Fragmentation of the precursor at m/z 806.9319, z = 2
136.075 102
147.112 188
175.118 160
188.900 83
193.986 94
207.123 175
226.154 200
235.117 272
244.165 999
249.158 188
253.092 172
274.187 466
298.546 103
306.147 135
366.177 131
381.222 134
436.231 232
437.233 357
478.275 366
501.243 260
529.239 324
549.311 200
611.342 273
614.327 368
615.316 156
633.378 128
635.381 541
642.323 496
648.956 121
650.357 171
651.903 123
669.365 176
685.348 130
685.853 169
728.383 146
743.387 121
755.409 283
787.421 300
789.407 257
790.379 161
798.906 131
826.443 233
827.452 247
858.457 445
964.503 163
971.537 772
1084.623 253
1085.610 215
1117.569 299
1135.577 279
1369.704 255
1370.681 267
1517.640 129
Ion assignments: y2+ (244.165), y9+ (971.537), b5+ (642.323), y8+ (858.457), a5+ (614.327), y4+ (478.275), b4+ (529.239), y7+ (787.421), b10-H2O+ (1117.569), b6+ (755.409), b10+ (1135.577), y11++ (611.342), int. PH (235.117), a4+ (501.243), b12+ (1369.704), y10+ (1084.623), b7+ M+1 (827.452), b7+ (826.443), y5+ (549.311), y2-H2O+ (226.154), y1+ (147.112), a2+ (249.158), int. PH-CO (207.123), int. DH (253.092), y6+ (650.357), b12++ M+1 (685.853), y3+ (381.222), int. LDH (366.177), b12++ (685.348), Imm-Y (136.075)
Ranking:
  YLDHLLAHTAPHPK: firm
PTMs: none | Elemental formula: C75H113N21O19 | Theoretical neutral mass: 1611.8522 Da | Bonds covered: 11 of 13 | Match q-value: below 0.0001 | Source protein: Phosphorylase b kinase regulatory subunit alpha, skeletal muscle isoform (PHKA1, P46020) | Residues the ladder does not order: Y1-D3

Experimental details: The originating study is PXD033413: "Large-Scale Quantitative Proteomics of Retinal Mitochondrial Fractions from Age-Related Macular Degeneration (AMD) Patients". The biological material was derived from Homo sapiens. Recorded for this sample: material: retinal pigment epithelium, organelle-enriched fraction; clinical group: early AMD (Minnesota Grading System stage 2). Digested with trypsin. Source instrument: Orbitrap Fusion Lumos.